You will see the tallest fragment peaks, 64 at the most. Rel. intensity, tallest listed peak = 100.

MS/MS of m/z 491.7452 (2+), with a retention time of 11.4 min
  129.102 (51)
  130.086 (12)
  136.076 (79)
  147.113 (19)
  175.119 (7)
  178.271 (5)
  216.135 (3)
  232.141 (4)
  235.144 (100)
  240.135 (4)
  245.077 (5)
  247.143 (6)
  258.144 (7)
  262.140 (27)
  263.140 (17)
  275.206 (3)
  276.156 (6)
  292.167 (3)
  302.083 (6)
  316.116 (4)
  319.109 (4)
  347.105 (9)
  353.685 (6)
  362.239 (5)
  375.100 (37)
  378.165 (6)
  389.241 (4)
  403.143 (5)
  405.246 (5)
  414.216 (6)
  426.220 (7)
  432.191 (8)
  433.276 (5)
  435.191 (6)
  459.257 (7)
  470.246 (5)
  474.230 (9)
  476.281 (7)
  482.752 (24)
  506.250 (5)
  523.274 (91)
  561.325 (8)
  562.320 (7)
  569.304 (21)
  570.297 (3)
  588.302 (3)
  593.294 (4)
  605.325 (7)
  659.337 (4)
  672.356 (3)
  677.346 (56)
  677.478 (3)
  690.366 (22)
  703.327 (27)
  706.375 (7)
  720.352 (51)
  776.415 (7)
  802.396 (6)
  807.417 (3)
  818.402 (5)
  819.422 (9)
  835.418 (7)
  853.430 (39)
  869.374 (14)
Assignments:
| m/z | ion |
|---|---|
| 129.102 | y(1)-H2O |
| 130.086 | y(1)-NH3 |
| 136.076 | Imm-Y |
| 147.113 | y(1) |
| 235.144 | a(2) |
| 263.140 | b(2) |
| 316.116 | int DEA |
| 378.165 | b(3) |
| 403.143 | int DEAS |
| 405.246 | y(3) |
| 459.257 | y(4)-NH3 |
| 476.281 | y(4) |
| 588.302 | y(5)-NH3 |
| 605.325 | y(5) |
| 703.327 | y(6)-NH3 |
| 720.352 | y(6) |
| 802.396 | y(7)-NH3 |
| 819.422 | y(7) |
Call: YVDEASK(carb)K, 0.75

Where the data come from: The sample derives from Mus musculus. Sample conditions: material: liver; time: adult; extract: 80S ribosome (monosome) proteins. Enzyme used for proteolysis: trypsin. These are HCD spectra acquired on Orbitrap Fusion Lumos.